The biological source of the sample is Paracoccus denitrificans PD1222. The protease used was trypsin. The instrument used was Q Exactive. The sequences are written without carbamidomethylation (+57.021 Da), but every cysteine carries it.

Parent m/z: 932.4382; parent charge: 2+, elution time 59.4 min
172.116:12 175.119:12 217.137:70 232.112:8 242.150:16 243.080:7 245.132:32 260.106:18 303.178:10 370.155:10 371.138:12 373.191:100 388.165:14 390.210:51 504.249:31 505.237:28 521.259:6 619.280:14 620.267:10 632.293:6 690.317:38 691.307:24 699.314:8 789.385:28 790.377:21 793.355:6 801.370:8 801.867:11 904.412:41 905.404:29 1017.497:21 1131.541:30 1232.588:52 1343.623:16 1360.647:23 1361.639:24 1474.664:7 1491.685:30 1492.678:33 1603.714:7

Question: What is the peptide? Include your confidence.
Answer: MIQMQTNLDVADNSGAR
Chance of being right: 0.99

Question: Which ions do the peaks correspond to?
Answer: {"175.119": "y1", "217.137": "a2", "232.112": "int QM-CO", "242.150": "int IQ", "245.132": "b2", "260.106": "int QM", "303.178": "y3", "373.191": "b3", "388.165": "int QMQ", "390.210": "y4", "504.249": "y5", "619.280": "y6", "632.293": "b5", "690.317": "y7", "789.385": "y8", "801.370": "y15-H2O²⁺", "801.867": "y15-NH3²⁺", "904.412": "y9", "1017.497": "y10", "1131.541": "y11", "1232.588": "y12", "1474.664": "b13", "1491.685": "y14", "1492.678": "y14 M+1"}

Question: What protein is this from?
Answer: Large ribosomal subunit protein uL14 (rplN, A1B037), residues 1 to 17.